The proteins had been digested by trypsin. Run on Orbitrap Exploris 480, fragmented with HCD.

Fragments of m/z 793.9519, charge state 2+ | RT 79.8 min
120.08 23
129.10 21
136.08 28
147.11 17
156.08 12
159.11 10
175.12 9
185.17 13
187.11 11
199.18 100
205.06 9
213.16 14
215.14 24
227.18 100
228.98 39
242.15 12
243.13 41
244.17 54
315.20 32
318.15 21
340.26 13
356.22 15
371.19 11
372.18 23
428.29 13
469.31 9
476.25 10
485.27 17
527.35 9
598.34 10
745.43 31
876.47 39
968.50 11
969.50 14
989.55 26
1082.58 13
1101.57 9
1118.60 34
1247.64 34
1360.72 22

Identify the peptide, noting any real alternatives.
1. LLLQ(deam)ELMSMVIAPK 99%

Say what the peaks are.
| m/z | ion |
|---|---|
| 129.10 | y1-18 |
| 147.11 | y1 |
| 185.17 | int VI-28 |
| 199.18 | a2 |
| 213.16 | int VI |
| 215.14 | int LQ(deam)-28 |
| 227.18 | b2 |
| 243.13 | int LQ(deam) |
| 244.17 | y2 |
| 315.20 | y3 |
| 318.15 | int SMV |
| 340.26 | b3 |
| 356.22 | int LLQ(deam) |
| 372.18 | int LQ(deam)E |
| 428.29 | y4 |
| 469.31 | b4 |
| 527.35 | y5 |
| 598.34 | b5 |
| 745.43 | y7 |
| 876.47 | y8 |
| 989.55 | y9 |
| 1101.57 | y10-17 |
| 1118.60 | y10 |
| 1247.64 | y11 |
| 1360.72 | y12 |

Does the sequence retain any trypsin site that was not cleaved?
No missed sites.

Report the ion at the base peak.
m/z 227.18 is b2: the first 2 residues (LL), charge 1+.

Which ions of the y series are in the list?
y1, y2, y3, y4, y5, y7, y8, y9, y10, y11 and y12.

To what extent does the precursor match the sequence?
The mass error is +4.4 ppm, as the calculated m/z is 793.9484.